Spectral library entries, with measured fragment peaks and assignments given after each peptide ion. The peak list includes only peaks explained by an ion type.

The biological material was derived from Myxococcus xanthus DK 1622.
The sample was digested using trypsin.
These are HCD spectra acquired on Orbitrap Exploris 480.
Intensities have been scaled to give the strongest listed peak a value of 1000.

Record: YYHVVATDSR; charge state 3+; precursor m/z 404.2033
• 262.151;1000 (y2)
• 273.134;50 (YH-CO internal)
• 282.134;24 (b4++)
• 299.139;71 (a2)
• 301.129;265 (YH internal)
• 336.203;25 (HVV internal)
• 377.178;313 (y3)
• 400.199;134 (YHV internal)
• 433.730;41 (y8-H2O++)
• 442.733;74 (y8++)
• 446.182;40 (b3-H2O)
• 460.213;21 (y4-H2O)
• 464.193;562 (b3)
• 478.225;336 (y4)
• 499.266;47 (YHVV internal)
• 515.257;25 (y9-H2O++)
• 524.267;89 (y9++)
• 531.252;66 (y5-H2O)
• 532.240;35 (y5-NH3)
• 535.265;54 (a4)
• 549.263;476 (y5)
• 563.260;240 (b4)
• 630.319;67 (y6-H2O)
• 648.332;156 (y6)
• 662.330;115 (b5)
• 729.387;50 (y7-H2O)
• 733.368;55 (b6)
• 747.400;189 (y7)
Confidence: 90%